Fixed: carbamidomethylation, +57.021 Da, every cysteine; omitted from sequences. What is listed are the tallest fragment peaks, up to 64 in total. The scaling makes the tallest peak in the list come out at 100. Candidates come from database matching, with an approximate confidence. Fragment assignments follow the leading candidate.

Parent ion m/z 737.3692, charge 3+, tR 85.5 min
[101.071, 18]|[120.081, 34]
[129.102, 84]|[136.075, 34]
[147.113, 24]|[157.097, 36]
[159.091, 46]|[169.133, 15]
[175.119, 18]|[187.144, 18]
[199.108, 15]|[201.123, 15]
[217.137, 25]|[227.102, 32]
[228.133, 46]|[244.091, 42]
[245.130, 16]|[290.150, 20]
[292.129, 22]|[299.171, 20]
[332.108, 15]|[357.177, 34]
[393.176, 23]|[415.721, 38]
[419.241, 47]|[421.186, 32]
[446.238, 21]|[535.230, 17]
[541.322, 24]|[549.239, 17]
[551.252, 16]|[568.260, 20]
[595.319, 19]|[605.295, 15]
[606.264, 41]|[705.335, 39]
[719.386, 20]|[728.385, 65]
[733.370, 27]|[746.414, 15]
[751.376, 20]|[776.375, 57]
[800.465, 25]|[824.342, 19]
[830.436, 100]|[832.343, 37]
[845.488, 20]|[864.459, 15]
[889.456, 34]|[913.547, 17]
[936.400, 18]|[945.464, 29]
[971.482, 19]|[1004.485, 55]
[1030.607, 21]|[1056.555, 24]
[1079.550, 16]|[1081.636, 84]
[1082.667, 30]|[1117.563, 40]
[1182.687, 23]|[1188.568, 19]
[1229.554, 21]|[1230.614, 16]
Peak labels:
175.119  y1
830.436  y8
415.721  y8++
945.464  y9
1188.568  y11
551.252  b5
751.376  b7
864.459  b8
1079.550  b11
159.091  immonium W
Assignment: EHNAVSIISAGWDPGSDSIVR
How sure: high
Competing matches: none close
Elemental formula: C95H148N28O33
Error: +4.3 ppm
Intensity explained: 17%
Neutral mass: 2209.086 Da
Stretches of unproven order: E1-V5, S6-I7, S9-A10, P14-V20
Another precursor seems to contribute: GVAAFVPEWNAENCIQCNK, 3+, precursor 736.34. Ions: y1 147.113, b2 157.097, b3 228.133, b4 299.171, y3 421.186, b5 446.238, y7 936.400

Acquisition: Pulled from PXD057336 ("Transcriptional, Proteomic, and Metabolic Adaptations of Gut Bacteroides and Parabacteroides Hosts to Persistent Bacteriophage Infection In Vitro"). Proteins were cut into peptides with trypsin. Which instrument and fragmentation? Orbitrap Exploris 480 and HCD.